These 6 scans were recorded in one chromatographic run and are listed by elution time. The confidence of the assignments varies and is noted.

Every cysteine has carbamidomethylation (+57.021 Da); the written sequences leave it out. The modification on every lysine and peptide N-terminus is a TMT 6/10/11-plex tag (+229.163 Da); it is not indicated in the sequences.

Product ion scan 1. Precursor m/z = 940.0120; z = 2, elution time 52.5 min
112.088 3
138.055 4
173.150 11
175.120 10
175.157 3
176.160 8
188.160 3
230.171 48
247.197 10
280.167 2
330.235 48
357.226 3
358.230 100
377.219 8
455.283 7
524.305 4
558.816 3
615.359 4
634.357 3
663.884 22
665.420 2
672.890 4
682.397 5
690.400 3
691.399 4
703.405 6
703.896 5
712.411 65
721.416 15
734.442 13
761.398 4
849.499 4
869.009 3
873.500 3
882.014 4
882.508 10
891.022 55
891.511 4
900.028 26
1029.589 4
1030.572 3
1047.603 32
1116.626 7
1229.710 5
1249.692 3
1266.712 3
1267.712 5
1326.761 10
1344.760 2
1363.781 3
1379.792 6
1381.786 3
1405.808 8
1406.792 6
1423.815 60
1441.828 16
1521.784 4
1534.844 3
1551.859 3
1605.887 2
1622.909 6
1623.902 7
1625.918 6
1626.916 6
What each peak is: 175.120 y1 +R, 849.499 y5, 1047.603 y7 +PT, 524.305 y7^2+, 1521.784 y11, 761.398 y11^2+, 358.230 b1 +Q, 455.283 b2 +P, 665.420 b4 +PI, 1029.589 y7-H2O, 1030.572 y7-NH3, 1116.626 y8-H3PO4, 558.816 y8-H3PO4^2+, 1229.710 y9-H3PO4, 615.359 y9-H3PO4^2+, 1326.761 y10-H3PO4, 663.884 y10-H3PO4^2+, 1423.815 y11-H3PO4, 712.411 y11-H3PO4^2+, 734.442 b5-H3PO4, 330.235 a1, 891.022 prec-H3PO4^2+, 112.088 immonium R-NH3, 230.171 cleaved tag
Top candidate: QPPIS[Phospho]PTSKTER [almost certain]
Mods: phosphorylation on S5
Taxon: Mus musculus

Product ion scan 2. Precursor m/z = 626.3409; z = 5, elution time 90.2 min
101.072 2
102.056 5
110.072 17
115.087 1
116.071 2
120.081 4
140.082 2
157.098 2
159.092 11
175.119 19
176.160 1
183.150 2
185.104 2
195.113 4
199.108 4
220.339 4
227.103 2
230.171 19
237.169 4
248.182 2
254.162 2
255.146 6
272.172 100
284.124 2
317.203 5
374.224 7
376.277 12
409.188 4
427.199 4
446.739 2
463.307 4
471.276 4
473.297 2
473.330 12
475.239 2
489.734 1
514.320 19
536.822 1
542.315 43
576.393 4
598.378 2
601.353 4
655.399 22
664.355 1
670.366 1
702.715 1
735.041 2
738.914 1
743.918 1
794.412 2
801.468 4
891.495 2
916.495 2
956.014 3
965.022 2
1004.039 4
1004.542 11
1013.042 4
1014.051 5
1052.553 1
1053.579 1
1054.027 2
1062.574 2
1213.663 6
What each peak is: 175.119 y1 +R, 272.172 y2 +P, 536.822 y7^2+, 317.203 b1 +S, 374.224 b2 +G, 471.276 b3 +P, 542.315 b4 +A, 655.399 b5 +L, 254.162 y2-H2O, 255.146 y2-NH3, 514.320 a4, 195.113 internal PP, 199.108 internal PE-CO, 227.103 internal PE, 284.124 internal PEG, 601.353 internal QKD, 101.072 immonium Q, 102.056 immonium E, 230.171 cleaved tag
Top candidate: SGPALPPEGTLARS[Phospho]PSIDSIQKDPR [about even]; or SGPALPPEGTLARSPS[Phospho]IDSIQKDPR [less likely]; or SGPALPPEGT[Phospho]LARSPSIDSIQKDPR [less likely]
The doubt is over which residue is modified.
Taxon: Mus musculus

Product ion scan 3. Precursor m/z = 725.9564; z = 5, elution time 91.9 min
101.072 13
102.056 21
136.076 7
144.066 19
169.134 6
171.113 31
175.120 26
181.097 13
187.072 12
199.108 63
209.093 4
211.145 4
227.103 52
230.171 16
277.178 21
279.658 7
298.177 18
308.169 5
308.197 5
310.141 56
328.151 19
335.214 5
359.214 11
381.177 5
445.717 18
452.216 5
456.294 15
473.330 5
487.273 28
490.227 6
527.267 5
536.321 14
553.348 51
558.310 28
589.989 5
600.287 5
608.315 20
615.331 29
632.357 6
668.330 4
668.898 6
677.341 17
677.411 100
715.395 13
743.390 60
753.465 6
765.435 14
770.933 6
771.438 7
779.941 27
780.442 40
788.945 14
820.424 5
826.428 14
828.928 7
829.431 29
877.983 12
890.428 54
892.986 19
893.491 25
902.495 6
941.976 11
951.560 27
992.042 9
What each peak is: 175.120 y1 +R, 456.294 y4 +PLA, 553.348 y5 +P, 277.178 y5^2+, 753.465 y7 +SL, 951.560 y9 +PT, 828.928 y15^2+, 941.976 y17^2+ +PE, 359.214 b1 +E, 487.273 b2 +Q, 558.310 b3 +A, 615.331 b4 +G, 743.390 b5 +Q, 890.428 b6 +M[Oxidation], 536.321 y5-NH3, 779.941 y15-H3PO4^2+, 892.986 y17-H3PO4^2+, 992.042 y19-H3PO4^2+, 826.428 b6-CH4SO, 715.395 a5, 298.177 internal SLP, 308.197 internal LPP, 310.141 internal PET-H2O, 328.151 internal PET, 101.072 immonium Q, 102.056 immonium E, 230.171 cleaved tag, 780.442 y15-H3PO4^2+ iso1, 893.491 y17-H3PO4^2+ iso1
Top candidate: EQAGQM[Oxidation]PETAAGEPTPEPPRTSS[Phospho]PTSLPPLAR [more likely than not]; or EQAGQM[Oxidation]PETAAGEPTPEPPRTS[Phospho]SPTSLPPLAR [less likely]; or EQAGQM[Oxidation]PETAAGEPTPEPPRT[Phospho]SSPTSLPPLAR [less likely]
The doubt is over which residue is modified.
Taxon: Mus musculus

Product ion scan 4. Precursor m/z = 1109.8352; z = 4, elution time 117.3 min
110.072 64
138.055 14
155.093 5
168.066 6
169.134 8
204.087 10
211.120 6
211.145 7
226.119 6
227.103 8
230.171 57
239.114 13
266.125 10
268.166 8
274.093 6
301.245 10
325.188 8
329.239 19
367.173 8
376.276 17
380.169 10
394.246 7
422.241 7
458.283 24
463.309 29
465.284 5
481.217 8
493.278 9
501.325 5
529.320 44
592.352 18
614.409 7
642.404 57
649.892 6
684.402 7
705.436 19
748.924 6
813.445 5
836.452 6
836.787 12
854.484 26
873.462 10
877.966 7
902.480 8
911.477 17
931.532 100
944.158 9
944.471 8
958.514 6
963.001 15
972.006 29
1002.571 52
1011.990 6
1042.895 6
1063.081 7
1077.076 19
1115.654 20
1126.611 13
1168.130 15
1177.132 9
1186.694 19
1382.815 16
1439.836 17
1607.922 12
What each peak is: 376.276 y1 +K, 463.309 y2 +S, 592.352 y3 +E, 705.436 y4 +L, 931.532 y6 +PE, 1002.571 y7 +A, 1115.654 y8 +I, 1186.694 y9 +A, 1382.815 y11 +PV, 1439.836 y12 +G, 1607.922 y14 +PA, 329.239 b1 +V, 458.283 b2 +E, 529.320 b3 +A, 642.404 b4 +I, 493.278 y7-NH3^2+, 684.402 b9-NH3^2+, 748.924 b10-NH3^2+, 813.445 b11-NH3^2+, 877.966 b12-NH3^2+, 1011.990 b14-NH3^2+, 301.245 a1, 501.325 a3, 614.409 a4, 211.120 internal TH-CO, 211.145 internal IP, 226.119 internal PAG, 227.103 internal PE, 239.114 internal TH, 266.125 internal HQ, 268.166 internal PVA, 325.188 internal IPN, 367.173 internal THQ, 380.169 internal HQN, 422.241 internal PAGPV, 481.217 internal THQN, 110.072 immonium H, 230.171 cleaved tag
Top candidate: VEAIPNSKSEEETS[Phospho]PLVTHQNPAGPVAIAPELESK [about even]; or VEAIPNS[Phospho]KSEEETSPLVTHQNPAGPVAIAPELESK [less likely]; or VEAIPNSKS[Phospho]EEETSPLVTHQNPAGPVAIAPELESK [less likely]; or VEAIPNSKSEEET[Phospho]SPLVTHQNPAGPVAIAPELESK [less likely]
The doubt is over which residue is modified.
Taxon: Mus musculus

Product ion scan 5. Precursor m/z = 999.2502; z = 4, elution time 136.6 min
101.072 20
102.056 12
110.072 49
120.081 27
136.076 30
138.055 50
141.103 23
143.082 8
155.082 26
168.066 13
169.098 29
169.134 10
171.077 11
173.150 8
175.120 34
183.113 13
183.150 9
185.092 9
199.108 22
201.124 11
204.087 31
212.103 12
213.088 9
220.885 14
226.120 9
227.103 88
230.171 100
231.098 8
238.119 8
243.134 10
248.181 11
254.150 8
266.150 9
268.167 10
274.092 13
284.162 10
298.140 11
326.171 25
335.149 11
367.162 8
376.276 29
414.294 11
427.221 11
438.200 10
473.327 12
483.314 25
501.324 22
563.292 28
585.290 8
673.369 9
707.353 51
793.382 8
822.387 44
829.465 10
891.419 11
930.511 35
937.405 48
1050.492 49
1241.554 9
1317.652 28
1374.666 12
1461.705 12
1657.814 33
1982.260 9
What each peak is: 175.120 y1 +R, 335.149 y2 +C, 707.353 y6, 822.387 y7 +D, 937.405 y8 +D, 1050.492 y9 +L, 1317.652 y12 +PGI, 1374.666 y13 +G, 1461.705 y14 +S, 1657.814 y16 +PV, 414.294 b2 +LA, 501.324 b3 +S, 829.465 b7, 930.511 b8 +T, 1241.554 b11 +SS[Phospho]G, 483.314 b3-H2O, 473.327 a3, 212.103 internal GPG, 266.150 internal PVS-H2O, 268.167 internal VAP, 284.162 internal PVS, 298.140 internal APE, 326.171 internal PEV, 427.221 internal PEVT, 585.290 internal PEVTSA, 102.056 immonium E, 230.171 cleaved tag
Top candidate: LASPSGSTSS[Phospho]GLEVVAPEVTSAPVSGPGILDDSATICR [about even]; or LASPSGSTS[Phospho]SGLEVVAPEVTSAPVSGPGILDDSATICR [less likely]; or LASPS[Phospho]GSTSSGLEVVAPEVTSAPVSGPGILDDSATICR [less likely]
The doubt is over which residue is modified.

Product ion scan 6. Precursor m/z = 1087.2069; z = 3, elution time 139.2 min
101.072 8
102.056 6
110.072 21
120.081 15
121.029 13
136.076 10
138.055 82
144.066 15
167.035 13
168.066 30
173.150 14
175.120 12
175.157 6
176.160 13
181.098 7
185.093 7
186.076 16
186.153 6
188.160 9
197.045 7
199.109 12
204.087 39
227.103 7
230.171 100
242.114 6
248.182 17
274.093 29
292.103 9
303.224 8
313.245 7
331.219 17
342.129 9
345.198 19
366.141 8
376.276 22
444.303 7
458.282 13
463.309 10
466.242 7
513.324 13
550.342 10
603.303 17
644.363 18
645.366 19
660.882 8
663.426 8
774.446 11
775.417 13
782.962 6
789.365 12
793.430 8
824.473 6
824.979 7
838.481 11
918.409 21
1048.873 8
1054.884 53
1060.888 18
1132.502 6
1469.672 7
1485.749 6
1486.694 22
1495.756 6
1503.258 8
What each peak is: 175.120 y1 +R, 466.242 y4 +SFG, 603.303 y5 +H, 789.365 y7 +GE, 918.409 y8 +E, 1132.502 y10 +VD, 1486.694 y14, 331.219 b1 +T, 444.303 b2 +L, 1469.672 y14-NH3, 513.324 b3-H3PO4, 775.417 b5-H3PO4, 660.882 b8-H3PO4^2+, 774.446 b10-H3PO4^2+, 838.481 b11-H3PO4^2+, 303.224 a1, 242.114 internal PGS, 101.072 immonium Q, 102.056 immonium E, 110.072 immonium H, 120.081 immonium F, 230.171 cleaved tag
Top candidate: TLS[Phospho]FDTSKLNQPGSIVDEGEHSFGR [more likely than not]; or TLSFDT[Phospho]SKLNQPGSIVDEGEHSFGR [less likely]; or TLSFDTS[Phospho]KLNQPGSIVDEGEHSFGR [less likely]
The doubt is over which residue is modified.
Taxon: Mus musculus

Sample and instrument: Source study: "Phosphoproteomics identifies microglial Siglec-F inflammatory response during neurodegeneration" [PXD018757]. The specimen is from Mus musculus. The proteins had been digested by trypsin. Spectra were acquired by HCD fragmentation.